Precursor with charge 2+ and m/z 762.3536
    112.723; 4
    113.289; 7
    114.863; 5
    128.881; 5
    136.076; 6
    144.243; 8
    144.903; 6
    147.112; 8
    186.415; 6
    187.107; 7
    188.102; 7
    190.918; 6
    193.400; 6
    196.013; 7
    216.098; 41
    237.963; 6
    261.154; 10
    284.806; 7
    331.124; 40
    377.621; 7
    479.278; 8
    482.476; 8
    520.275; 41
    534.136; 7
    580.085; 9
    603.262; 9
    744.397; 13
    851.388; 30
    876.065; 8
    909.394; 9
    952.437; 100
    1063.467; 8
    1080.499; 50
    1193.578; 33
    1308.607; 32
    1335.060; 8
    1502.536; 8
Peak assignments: {"147.112": "y1", "261.154": "y2", "851.388": "y7", "952.437": "y8", "1080.499": "y9", "1193.578": "y10", "1308.607": "y11", "216.098": "b2", "331.124": "b3", "1063.467": "y9-NH3", "188.102": "a2"}
Call: NTDLQTTC[Carbamidomethyl]ESLNK
Match confidence: firm, 99%
Modified residues: carbamidomethylation on C8
Molecular formula: C60H102N18O26S
Calculated mass: 1522.6933 Da
Error: -0.5 ppm
Bonds covered: 7 of 12
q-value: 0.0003
Source protein: Protein CIP2A (Cip2a, Q8BWY9)
Species: Mus musculus
Observed mass: 1522.693 Da

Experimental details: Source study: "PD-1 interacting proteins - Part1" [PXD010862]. The sample was prepared from Mus musculus. The sample: material: CD4+ effector T cells; extract: Strep-Tactin affinity purification of PD-1 complexes. The protease here was trypsin. Note that the instrument was Orbitrap Fusion Lumos. Multiply charged fragments may be listed at their singly charged m/z, since the data were charge-deconvoluted.